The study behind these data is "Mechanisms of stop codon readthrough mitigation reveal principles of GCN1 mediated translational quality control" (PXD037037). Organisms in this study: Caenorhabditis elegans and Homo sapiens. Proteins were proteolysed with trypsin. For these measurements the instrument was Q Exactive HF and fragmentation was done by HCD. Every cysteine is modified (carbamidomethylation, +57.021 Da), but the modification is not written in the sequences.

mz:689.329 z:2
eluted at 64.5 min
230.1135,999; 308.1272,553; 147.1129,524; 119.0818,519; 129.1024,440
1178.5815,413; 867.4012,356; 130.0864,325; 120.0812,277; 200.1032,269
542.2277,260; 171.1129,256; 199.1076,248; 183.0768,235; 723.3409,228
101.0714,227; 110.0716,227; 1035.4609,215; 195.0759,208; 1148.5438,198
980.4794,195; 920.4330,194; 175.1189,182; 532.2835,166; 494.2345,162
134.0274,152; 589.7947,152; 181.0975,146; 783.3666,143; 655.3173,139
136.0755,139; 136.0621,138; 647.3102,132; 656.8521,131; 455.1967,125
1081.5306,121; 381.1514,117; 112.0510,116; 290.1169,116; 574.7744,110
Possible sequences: no reliable match